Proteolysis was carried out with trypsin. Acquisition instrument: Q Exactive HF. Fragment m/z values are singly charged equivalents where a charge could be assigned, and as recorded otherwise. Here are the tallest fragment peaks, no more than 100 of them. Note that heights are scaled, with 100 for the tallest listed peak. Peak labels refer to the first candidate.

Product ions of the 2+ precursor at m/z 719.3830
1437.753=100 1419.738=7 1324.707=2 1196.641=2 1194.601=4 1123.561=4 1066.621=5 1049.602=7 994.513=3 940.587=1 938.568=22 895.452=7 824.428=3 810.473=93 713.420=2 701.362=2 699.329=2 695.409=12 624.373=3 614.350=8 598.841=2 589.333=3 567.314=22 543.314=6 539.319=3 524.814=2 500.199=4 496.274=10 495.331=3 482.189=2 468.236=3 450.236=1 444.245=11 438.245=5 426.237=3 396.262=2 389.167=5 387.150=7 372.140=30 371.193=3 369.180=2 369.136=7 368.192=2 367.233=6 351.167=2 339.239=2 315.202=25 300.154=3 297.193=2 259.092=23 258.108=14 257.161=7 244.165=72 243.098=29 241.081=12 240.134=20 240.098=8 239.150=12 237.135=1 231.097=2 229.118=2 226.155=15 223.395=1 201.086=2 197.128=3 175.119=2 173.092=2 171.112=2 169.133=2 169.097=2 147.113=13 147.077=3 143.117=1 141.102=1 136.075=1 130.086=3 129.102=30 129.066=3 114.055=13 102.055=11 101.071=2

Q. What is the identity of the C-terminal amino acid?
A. Lysine, written K.

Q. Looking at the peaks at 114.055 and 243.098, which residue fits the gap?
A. That is a gap of 129.043, so it matches glutamate (E) (residue mass 129.043).

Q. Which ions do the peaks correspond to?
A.
101.071	immonium Q
102.055	immonium E
114.055	b1+
129.102	y1-H2O+
130.086	y1-NH3+
141.102	int AP-CO
143.117	int VA-CO
147.113	y1+
169.097	int AP
169.133	int PV-CO
171.112	int VA
173.092	int EA-CO
197.128	int PV
201.086	int EA
226.155	y2-H2O+
229.118	int VE
231.097	int EE-CO
240.098	int EQ-H2O
241.081	int EE-H2O
243.098	b2+
244.165	y2+
257.161	int QK
258.108	int EQ
259.092	int EE
297.193	y3-H2O+
300.154	int AVE
315.202	y3+
367.233	int PVAV
371.193	int AVEA
372.140	b3+
387.150	int EEQ
396.262	int KPVA
426.237	y4-H2O+
444.245	y4+
482.189	b4-H2O+
496.274	int PVAVE
500.199	b4+
524.814	y10-H2O++
543.314	y5+
567.314	int PVAVEA
589.333	y11-H2O++
614.350	y6+
695.409	y7-H2O+
713.420	y7+
810.473	y8+
895.452	b8+
938.568	y9+
994.513	b9+
1049.602	y10-NH3+
1066.621	y10+
1123.561	b10+
1194.601	b11+
1324.707	y12+
1437.753	p+

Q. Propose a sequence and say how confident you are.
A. [Acetyl]-AEEQKPVAVEAPK (prob. 99%)

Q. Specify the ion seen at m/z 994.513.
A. The m/z 994.513 peak is b9+, meaning the first 9 residues (AEEQKPVAV), charge 1+.